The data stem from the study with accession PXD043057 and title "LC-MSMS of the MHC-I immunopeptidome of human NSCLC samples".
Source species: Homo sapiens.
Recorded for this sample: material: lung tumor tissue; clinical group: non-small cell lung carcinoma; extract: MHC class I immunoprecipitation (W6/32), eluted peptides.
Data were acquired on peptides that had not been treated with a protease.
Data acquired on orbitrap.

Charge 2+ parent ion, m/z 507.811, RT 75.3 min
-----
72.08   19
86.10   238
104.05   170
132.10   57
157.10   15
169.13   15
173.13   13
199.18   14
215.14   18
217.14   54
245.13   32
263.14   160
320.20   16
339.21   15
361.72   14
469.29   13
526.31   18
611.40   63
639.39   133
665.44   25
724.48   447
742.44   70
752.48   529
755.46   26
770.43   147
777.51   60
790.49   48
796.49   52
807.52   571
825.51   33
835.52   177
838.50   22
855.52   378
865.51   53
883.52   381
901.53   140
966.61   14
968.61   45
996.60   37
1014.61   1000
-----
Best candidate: SPRKGLLML
Est. probability: 95%
Modified residues: none | Matched intensity: 70% | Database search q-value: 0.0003 | Protein: Activin receptor type-1-like (ACVRL1, P37023)
Labelled peaks: imm. L/I at 86.10 | imm. M at 104.05 | y1 at 132.10 | a2 at 157.10 | y2-H2O at 245.13 | y2 at 263.14 | b6²⁺ at 320.20 | b4 at 469.29 | b5 at 526.31 | a6 at 611.40 | b6 at 639.39 | PRKGLL internal at 665.44 | a7 at 724.48 | b7 at 752.48 | a8 at 855.52 | b8-H2O at 865.51 | b8 at 883.52 | parent at 1014.61